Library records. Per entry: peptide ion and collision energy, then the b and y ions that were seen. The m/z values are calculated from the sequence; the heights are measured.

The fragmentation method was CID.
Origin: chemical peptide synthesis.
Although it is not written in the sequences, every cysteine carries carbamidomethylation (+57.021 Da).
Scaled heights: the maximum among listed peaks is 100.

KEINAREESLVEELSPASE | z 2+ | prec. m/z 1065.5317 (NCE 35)
371.229	2	b3
403.182	81	y4
485.272	4	b4
490.214	41	y5
529.267	2	b9^2+
556.309	4	b5
585.809	7	b10^2+
603.298	9	y6
635.344	5	b11^2+
699.865	7	b12^2+
712.410	7	b6
732.341	14	y7
764.386	18	b13^2+
787.881	7	y14^2+
820.928	37	b14^2+
823.399	4	y15^2+
841.453	15	b7
861.384	25	y8
864.444	84	b15^2+
880.421	2	y16^2+
912.971	14	b16^2+
936.963	3	y17^2+
948.489	67	b17^2+
960.452	16	y9
970.495	44	b8
992.005	88	b18^2+
1001.484	27	y18^2+
1057.527	13	b9
1073.536	2	y10
1160.568	6	y11
1170.611	52	b10
1269.680	100	b11
1289.611	2	y12
1398.722	64	b12
1418.653	1	y13
1527.765	53	b13
1574.754	7	y14
1640.849	96	b14
1645.792	4	y15
1727.881	80	b15
1759.834	5	y16
1872.919	5	y17

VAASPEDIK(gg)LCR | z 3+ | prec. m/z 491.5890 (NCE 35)
171.113	7	b2
242.150	2	b3
329.182	1	b4
335.150	3	y2
345.689	2	y4^2+
402.231	4	y5^2+
448.234	5	y3
459.745	2	y6^2+
572.793	25	y8^2+
616.309	12	y9^2+
651.827	100	y10^2+
670.304	2	b7
687.346	17	y11^2+
690.372	2	y4

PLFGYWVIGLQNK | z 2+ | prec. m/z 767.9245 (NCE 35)
261.156	13	y2
336.706	3	y6^2+
358.213	15	b3
389.214	18	y3
415.234	13	b4
479.279	10	y8^2+
502.298	26	y4
559.320	100	y5
560.811	28	y9^2+
578.297	44	b5
589.322	8	y10^2+
662.856	31	y11^2+
672.404	100	y6
719.398	51	y12^2+
771.472	5	y7
863.445	46	b7
957.552	77	y8
976.529	67	b8
1033.551	23	b9
1120.615	26	y9
1146.635	28	b10
1177.636	44	y10
1274.693	18	b11
1324.705	74	y11
1388.736	23	b12

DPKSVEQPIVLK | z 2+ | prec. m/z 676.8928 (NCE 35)
527.282	1	b5
569.402	2	y5
570.853	9	y10^2+
619.379	100	y11^2+
656.325	1	b6
697.461	2	y6
826.503	2	y7
925.572	1	y8
1012.604	5	y9